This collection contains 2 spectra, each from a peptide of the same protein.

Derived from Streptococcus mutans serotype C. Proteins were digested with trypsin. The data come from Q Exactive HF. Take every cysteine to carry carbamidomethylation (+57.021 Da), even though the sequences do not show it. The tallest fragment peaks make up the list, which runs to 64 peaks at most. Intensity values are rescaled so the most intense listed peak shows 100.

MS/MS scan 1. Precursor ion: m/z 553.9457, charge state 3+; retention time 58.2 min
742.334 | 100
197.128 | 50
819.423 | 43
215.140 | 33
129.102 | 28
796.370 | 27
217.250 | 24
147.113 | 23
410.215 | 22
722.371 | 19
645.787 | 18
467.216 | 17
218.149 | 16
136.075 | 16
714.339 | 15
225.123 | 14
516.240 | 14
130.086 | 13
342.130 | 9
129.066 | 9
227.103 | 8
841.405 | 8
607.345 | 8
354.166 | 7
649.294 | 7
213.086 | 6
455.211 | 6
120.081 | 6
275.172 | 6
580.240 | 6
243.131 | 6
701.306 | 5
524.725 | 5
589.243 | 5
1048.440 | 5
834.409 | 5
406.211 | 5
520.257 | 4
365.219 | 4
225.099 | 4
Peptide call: ERETPEVPDELFAK [99%]
Peak identities: 120.081 F immonium, 129.102 y1-H2O, 130.086 y1-NH3, 147.113 y1, 197.128 int(VP), 213.086 int(PD), 218.149 y2, 227.103 int(PE), 342.130 int(PDE), 365.219 y3, 410.215 y7^2+, 455.211 int(PDEL), 516.240 b4, 607.345 y5, 714.339 a6, 722.371 y6, 742.334 b6, 819.423 y7, 841.405 b7
Likely interfering peptide: EIELEDHFENMGAK, 3+, precursor 554.59. Ions: 243.131 b2, 275.172 y3, 406.211 y4, 520.257 y5, 649.294 y6

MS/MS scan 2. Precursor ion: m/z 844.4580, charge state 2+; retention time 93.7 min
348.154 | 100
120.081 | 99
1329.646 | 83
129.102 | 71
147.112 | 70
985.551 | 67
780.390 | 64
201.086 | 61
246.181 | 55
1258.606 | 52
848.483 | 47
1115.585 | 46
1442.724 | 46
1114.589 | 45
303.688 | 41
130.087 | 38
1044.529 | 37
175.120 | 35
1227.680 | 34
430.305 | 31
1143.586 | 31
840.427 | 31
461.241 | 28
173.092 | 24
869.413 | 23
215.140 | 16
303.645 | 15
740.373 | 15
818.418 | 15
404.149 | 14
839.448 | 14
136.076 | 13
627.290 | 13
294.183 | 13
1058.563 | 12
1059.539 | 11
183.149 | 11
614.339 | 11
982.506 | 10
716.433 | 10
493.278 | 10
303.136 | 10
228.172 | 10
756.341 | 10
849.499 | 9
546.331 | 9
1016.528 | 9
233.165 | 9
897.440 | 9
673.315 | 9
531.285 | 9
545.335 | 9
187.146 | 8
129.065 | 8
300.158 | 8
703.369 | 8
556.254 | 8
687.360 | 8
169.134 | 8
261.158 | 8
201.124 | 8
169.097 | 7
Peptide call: AEFLLEHGFVDAIVK [99%]
Peak identities: 120.081 F immonium, 129.102 y1-H2O, 130.087 y1-NH3, 147.112 y1, 173.092 a2, 201.086 b2, 228.172 y2-H2O, 233.165 int(FL-CO), 246.181 y2, 261.158 int(FL), 300.158 int(DAI), 348.154 b3, 430.305 y4, 461.241 b4, 493.278 y9^2+, 545.335 y5, 614.339 y11^2+, 703.369 b6, 840.427 b7, 848.483 y8, 897.440 b8, 985.551 y9, 1044.529 b9, 1114.589 y10, 1115.585 a10, 1143.586 b10, 1227.680 y11, 1258.606 b11, 1329.646 b12, 1442.724 b13

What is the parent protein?
Acetyl-coenzyme A carboxylase carboxyl transferase subunit beta (accD, A0AAX1K383).

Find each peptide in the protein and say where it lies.
ERETPEVPDELFAK (24-37), AEFLLEHGFVDAIVK (255-269).

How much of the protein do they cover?
The peptides include 29 of the 288 residues of the protein (10%).